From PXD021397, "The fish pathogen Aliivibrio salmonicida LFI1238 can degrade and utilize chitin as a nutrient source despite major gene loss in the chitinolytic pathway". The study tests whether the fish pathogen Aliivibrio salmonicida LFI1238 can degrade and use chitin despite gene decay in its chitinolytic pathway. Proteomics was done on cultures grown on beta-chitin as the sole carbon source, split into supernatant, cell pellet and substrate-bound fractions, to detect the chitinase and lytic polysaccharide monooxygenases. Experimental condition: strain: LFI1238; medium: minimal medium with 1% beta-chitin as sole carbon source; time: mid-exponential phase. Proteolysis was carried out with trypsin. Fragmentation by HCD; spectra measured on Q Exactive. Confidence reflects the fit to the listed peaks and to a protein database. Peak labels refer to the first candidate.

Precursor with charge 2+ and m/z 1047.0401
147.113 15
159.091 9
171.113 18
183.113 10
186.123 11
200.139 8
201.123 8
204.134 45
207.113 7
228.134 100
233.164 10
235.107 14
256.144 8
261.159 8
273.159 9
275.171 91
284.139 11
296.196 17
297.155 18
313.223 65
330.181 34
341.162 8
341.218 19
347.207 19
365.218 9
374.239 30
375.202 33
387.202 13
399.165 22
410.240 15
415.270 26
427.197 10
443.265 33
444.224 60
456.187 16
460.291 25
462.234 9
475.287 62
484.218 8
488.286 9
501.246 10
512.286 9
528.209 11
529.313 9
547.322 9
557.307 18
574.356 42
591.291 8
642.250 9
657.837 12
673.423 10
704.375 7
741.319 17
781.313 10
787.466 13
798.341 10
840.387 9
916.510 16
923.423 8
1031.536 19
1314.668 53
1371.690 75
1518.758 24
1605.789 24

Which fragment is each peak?
* 147.113 = y1
* 204.134 = y2
* 275.171 = y3
* 374.239 = y4
* 475.287 = y5
* 574.356 = y6
* 673.423 = y7
* 787.466 = y8
* 916.510 = y9
* 1031.536 = y10
* 1314.668 = y12
* 657.837 = y12^2
* 1371.690 = y13
* 1518.758 = y14
* 1605.789 = y15
* 171.113 = b2
* 228.134 = b3
* 341.218 = b4
* 488.286 = b5
* 186.123 = y2-H2O
* 557.307 = b6-H2O
* 704.375 = b7-H2O
* 200.139 = a3
* 313.223 = a4
* 460.291 = a5
* 183.113 = int VT-H2O
* 201.123 = int VT
* 207.113 = int FS-CO
* 233.164 = int LF-CO
* 235.107 = int FS
* 256.144 = int PW-CO
* 261.159 = int LF
* 284.139 = int PW
* 341.162 = int GPW
* 375.202 = int GGLF
* 399.165 = int PWD
* 456.187 = int GPWD
* 528.209 = int PWDE
* 642.250 = int PWDEN
* 741.319 = int PWDENV
* 159.091 = immonium W

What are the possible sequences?
1) LGGLFSFGPWDENVVTVAGK - almost certain

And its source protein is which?
Exported protein (VSAL_I0373, B6ELJ6), residues 142 to 161.

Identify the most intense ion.
What appears at m/z 228.134 is b3, namely the first 3 residues (LGG), charge 1+.

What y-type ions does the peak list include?
y1, y2, y3, y4, y5, y6, y7, y8, y9, y10, y12, y13, y14 and y15.